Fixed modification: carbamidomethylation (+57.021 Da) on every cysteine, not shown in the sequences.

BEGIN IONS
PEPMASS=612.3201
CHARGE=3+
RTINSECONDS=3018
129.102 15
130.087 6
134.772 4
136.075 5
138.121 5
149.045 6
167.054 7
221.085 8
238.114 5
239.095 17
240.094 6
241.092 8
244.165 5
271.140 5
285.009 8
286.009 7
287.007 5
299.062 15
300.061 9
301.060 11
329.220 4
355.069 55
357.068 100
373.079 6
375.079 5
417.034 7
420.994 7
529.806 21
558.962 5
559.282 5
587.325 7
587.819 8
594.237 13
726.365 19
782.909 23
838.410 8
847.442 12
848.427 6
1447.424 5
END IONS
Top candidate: AAQLYDDPERRPYLK
Certainty: probable
Mods: none | Error: +0.6 ppm | Explained intensity: 21% | Backbone bonds with an ion: 4 of 14 | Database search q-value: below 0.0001 | Source protein: Acyl-CoA dehydrogenase (BATR1942_20990, A0ABM5M4N5) | Residues: 301-315 | Protein's organism: Bacillus atrophaeus | Precursor neutral mass: 1833.938 Da
What each peak is:
782.909,y12++
529.806,y8++
726.365,y11++
129.102,y1-H2O
587.325,y9++
130.087,y1-NH3
136.075,imm(Y)
271.140,b3

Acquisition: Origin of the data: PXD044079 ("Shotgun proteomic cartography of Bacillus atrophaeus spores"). Taxon: Bacillus atrophaeus ATCC 9372. Conditions of this sample: strain: ATCC 9372; material: spores; extract: SDS-PAGE single band, trypsin digest. Protease for the digest: trypsin. For these measurements the instrument was Q Exactive HF.